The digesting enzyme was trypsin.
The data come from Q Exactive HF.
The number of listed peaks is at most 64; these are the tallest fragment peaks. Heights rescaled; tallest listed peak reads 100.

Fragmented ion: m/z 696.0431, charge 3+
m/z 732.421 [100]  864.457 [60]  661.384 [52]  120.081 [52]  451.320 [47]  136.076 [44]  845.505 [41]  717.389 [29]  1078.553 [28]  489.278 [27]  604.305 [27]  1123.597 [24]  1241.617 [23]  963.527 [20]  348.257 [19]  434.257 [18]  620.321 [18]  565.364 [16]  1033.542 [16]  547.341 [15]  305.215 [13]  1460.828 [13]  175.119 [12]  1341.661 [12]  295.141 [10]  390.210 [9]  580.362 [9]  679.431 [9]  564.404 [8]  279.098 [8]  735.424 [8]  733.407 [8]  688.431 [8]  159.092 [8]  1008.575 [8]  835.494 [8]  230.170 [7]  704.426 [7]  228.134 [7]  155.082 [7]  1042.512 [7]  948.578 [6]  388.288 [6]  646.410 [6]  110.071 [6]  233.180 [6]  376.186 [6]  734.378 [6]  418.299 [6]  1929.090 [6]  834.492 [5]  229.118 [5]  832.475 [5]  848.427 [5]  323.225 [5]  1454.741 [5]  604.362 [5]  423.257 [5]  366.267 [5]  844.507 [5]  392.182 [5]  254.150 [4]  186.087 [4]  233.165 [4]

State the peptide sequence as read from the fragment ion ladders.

Since the precursor at m/z 696.0431 has charge 3+, its neutral mass is 2085.107 Da.

y series, reading in from the C-terminus, initial value water plus a proton (19.018):
y1 175.119: +156.101 = R
y3 390.210: +215.091 = possibly N + T, or Q + S
y4 489.278: +99.068 = V
y5 604.305: +115.027 = D
y6 717.389: +113.084 = L/I
y7 864.457: +147.068 = F
y8 963.527: +99.070 = V
y9 1078.553: +115.026 = D
y10 1241.617: +163.064 = Y
Remaining mass between the last y ion and MH+: 844.50 = a stretch that the mass alone does not identify

b ladder, starting at 1.007 for a proton, read from the N-terminus:
b1 434.257: +433.250 = E with the terminal +304.21
b2 547.341: +113.084 = L/I
b3 661.384: +114.043 = N
b4 732.421: +71.037 = A
b5 845.505: +113.084 = L/I
b6 1008.575: +163.070 = Y
b7 1123.597: +115.022 = D

Together the steps give [TMTpro]-ELNALYDVFLDV[gap 215.091]R, with each open stretch written as its mass. Any L could be I.

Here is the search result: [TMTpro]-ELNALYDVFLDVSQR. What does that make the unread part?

215.091: SQ, 215.091 by calculation
Peptide mass: 2085.107 Da (calculated).

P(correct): 99%
Assigned peaks:
Imm-F 120.081
Imm-Y 136.076
y(1) 175.119
int. NA 186.087
int. LN 228.134
int. LD 229.118
int. YD 279.098
intact tag 305.215
int. FLD 376.186
y(3) 390.210
int. LYD 392.182
b(1) 434.257
y(4) 489.278
b(2) 547.341
y(5) 604.305
b(3) 661.384
a(4) 704.426
y(6) 717.389
b(4) 732.421
b(5) 845.505
y(7) 864.457
y(8) 963.527
b(6) 1008.575
y(9) 1078.553
b(7) 1123.597
y(10) 1241.617